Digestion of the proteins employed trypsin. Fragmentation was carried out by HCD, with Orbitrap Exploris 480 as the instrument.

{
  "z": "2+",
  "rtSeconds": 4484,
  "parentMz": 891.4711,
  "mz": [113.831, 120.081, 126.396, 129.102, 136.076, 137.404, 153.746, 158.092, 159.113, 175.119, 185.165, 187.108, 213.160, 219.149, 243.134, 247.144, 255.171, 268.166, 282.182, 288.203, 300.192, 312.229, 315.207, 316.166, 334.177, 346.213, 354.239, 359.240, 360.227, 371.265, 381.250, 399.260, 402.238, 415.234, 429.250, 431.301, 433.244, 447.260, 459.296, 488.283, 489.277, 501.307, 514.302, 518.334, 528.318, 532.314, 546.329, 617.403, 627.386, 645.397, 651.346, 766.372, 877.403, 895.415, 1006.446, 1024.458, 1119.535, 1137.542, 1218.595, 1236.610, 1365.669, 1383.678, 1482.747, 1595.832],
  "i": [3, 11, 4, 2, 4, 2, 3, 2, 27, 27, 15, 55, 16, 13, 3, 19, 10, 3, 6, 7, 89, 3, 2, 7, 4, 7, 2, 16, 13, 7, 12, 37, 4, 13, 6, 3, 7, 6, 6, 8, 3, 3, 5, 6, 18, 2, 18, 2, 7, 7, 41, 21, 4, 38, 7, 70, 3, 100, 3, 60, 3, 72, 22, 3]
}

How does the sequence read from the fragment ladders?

Precursor record: m/z 891.4711 | charge 2+ | neutral mass 1780.928 Da.

y series from the C-terminal end, starting value H2O + H+ (19.018):
y1 175.119: +156.101 = R
y2 288.203: +113.084 = L/I
y3 359.240: +71.037 = A
y4 488.283: +129.043 = E
y5 651.346: +163.063 = Y
y6 766.372: +115.026 = D
y7 895.415: +129.043 = E
y8 1024.458: +129.043 = E
y9 1137.542: +113.084 = L/I
y10 1236.610: +99.068 = V
y11 1383.678: +147.068 = F
y12 1482.747: +99.069 = V
y13 1595.832: +113.085 = L/I
Intact peptide (MH+) less the final y ion: 186.10 = a gap (could be S + V, in either order)

b fragments, read from the N-terminus, starting with one proton (1.007):
b2 187.108: +186.101 = a gap (could be S + V, in either order)
b3 300.192: +113.084 = L/I
b4 399.260: +99.068 = V
b5 546.329: +147.069 = F
b6 645.397: +99.068 = V

That gives <186.101>LVFVLEEDYEALR; these steps do not settle the rest. L is written for L/I.

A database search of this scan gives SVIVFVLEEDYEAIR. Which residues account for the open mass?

The gap of 186.101 is SV, calculated 186.100.
Total: 1780.925 Da calculated, 1780.928 Da from the precursor.

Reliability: confident
Identified fragments: 175.12 (y1), 288.20 (y2), 359.24 (y3), 488.28 (y4), 651.35 (y5), 766.37 (y6), 895.42 (y7), 1024.46 (y8), 1137.54 (y9), 1236.61 (y10), 1383.68 (y11), 1482.75 (y12), 1595.83 (y13), 187.11 (b2), 300.19 (b3), 399.26 (b4), 546.33 (b5), 645.40 (b6), 158.09 (y1-17), 877.40 (y7-18), 1006.45 (y8-18), 1119.54 (y9-18), 1218.60 (y10-18), 1365.67 (y11-18), 282.18 (b3-18), 381.25 (b4-18), 528.32 (b5-18), 627.39 (b6-18), 159.11 (a2), 371.27 (a4), 518.33 (a5), 617.40 (a6), 185.17 (internal VI-28), 213.16 (internal VI), 219.15 (internal VF-28), 243.13 (internal LE), 247.14 (internal VF), 312.23 (internal VIV), 346.21 (internal VFV), 360.23 (internal IVF), 459.30 (internal VIVF), 120.08 (F immonium), 136.08 (Y immonium)